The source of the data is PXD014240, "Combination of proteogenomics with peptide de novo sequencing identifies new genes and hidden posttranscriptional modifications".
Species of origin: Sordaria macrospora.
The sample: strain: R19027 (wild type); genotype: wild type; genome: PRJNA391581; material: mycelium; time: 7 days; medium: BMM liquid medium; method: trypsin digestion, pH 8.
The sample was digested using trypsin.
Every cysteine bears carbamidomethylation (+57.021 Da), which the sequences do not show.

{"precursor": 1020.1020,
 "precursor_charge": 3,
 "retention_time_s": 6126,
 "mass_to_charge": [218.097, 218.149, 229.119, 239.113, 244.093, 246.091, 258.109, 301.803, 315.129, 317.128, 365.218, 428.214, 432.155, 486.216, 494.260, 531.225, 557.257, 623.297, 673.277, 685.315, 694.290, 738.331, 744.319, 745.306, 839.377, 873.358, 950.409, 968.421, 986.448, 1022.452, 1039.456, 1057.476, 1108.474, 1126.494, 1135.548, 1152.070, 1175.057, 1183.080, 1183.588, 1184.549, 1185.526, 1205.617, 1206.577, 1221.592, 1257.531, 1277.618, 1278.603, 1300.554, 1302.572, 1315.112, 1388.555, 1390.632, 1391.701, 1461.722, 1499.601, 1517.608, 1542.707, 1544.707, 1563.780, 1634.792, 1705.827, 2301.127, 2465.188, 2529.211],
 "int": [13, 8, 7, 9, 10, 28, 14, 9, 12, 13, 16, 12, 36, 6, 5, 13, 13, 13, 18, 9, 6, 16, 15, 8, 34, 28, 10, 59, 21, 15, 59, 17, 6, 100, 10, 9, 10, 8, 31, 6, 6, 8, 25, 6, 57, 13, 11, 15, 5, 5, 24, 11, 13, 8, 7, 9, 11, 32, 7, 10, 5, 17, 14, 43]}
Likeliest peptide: AGEESAQAEIAQDLEQMMSAETDEEFAK
Match probability: 90%
Runners-up: nothing close
PTMs: none; Calculated mass: 3057.3067 Da; Mass error: -7.4 ppm; Share of listed intensity explained: 55%; Cleavages seen: 20 of 27; Order taken from the database: A1-E3, E4-Q7, L14-E15, A27-K28
Ions assigned:
* 218.149 = y2
* 229.119 = int. DL
* 244.093 = int. QD
* 258.109 = b3
* 315.129 = int. AQD
* 365.218 = y3
* 428.214 = int. IAQD
* 486.216 = int. QDLE
* 494.260 = y4
* 623.297 = y5
* 673.277 = b7
* 738.331 = y6
* 744.319 = b8
* 839.377 = y7
* 873.358 = b9
* 950.409 = y8-H2O
* 968.421 = y8
* 986.448 = b10
* 1039.456 = y9
* 1057.476 = b11
* 1108.474 = y10-H2O
* 1126.494 = y10
* 1185.526 = b12
* 1257.531 = y11
* 1300.554 = b13
* 1388.555 = y12
* 1499.601 = y13-NH3
* 1542.707 = b15